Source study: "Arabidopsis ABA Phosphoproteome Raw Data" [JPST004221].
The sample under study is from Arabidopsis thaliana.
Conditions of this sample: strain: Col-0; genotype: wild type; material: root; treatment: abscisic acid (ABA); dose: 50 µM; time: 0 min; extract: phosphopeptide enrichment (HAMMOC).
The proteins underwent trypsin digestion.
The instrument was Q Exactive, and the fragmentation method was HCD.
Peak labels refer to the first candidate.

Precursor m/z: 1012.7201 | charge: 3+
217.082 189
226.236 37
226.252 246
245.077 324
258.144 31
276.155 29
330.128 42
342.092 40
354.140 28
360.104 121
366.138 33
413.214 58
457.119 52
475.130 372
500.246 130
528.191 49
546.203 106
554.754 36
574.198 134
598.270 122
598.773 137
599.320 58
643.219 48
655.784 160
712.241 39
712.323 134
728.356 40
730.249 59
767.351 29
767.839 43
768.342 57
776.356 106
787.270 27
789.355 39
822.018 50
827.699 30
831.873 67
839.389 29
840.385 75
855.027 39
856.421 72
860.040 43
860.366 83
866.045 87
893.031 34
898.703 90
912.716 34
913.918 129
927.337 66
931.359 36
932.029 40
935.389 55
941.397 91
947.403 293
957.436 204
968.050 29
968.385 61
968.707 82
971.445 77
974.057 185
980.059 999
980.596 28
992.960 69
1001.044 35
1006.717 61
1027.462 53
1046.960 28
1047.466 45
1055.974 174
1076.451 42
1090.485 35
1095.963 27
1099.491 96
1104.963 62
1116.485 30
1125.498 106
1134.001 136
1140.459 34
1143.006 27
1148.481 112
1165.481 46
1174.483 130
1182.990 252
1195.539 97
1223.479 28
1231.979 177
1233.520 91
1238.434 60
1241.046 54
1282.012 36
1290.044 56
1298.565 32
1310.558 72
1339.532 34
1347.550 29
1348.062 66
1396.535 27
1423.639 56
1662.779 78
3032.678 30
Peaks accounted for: 276.155 -> y2+, 413.214 -> y3+, 500.246 -> y4+, 599.320 -> y5+, 728.356 -> y6+, 856.421 -> y7+, 971.445 -> y8+, 554.754 -> y9++, 1195.539 -> y10+, 598.270 -> y10++, 1310.558 -> y11+, 655.784 -> y11++, 1423.639 -> y12+, 712.323 -> y12++, 776.356 -> y13++, 840.385 -> y14++, 913.918 -> y15++, 957.436 -> y16++, 992.960 -> y17++, 1076.451 -> y18++, 1104.963 -> y19++, 1148.481 -> y20++, 1231.979 -> y21++, 1396.535 -> y24++, 931.359 -> y24+++, 245.077 -> b2+, 360.104 -> b3+, 475.130 -> b4+, 574.198 -> b5+, 258.144 -> y2-H2O+, 839.389 -> y7-NH3+, 1090.485 -> y9-H2O+, 767.351 -> y13-H2O++, 767.839 -> y13-NH3++, 831.873 -> y14-NH3++, 1027.462 -> y18-H3PO4++, 1055.974 -> y19-H3PO4++, 1095.963 -> y19-H2O++, 1099.491 -> y20-H3PO4++, 1182.990 -> y21-H3PO4++, 1290.044 -> y23-H3PO4++, 1347.550 -> y24-H3PO4++, 342.092 -> b3-H2O+, 457.119 -> b4-H2O+, 643.219 -> b6-H3PO4+, 730.249 -> b7-H3PO4+, 787.270 -> b8-H3PO4+, 217.082 -> a2+, 546.203 -> a5+, 980.059 -> precursor-H3PO4+++, 1006.717 -> precursor-H2O+++, 330.128 -> int(DDV), 354.140 -> int(SHE), 598.773 -> y10++ isotope, 768.342 -> y13-NH3++ isotope, 1348.062 -> y24-H3PO4++ isotope
Proposed peptides:
1. DEDDVS[+79.9663]SGS[+79.9663]ASFQQLDSHDQEVSHEK (prob. 98%)
Chemical formula: C116H176N34O58P2; Theoretical neutral mass: 3035.1343 Da; Precursor mass error: +1.4 ppm; Explained intensity: 67%; Bond coverage: 23 of 25; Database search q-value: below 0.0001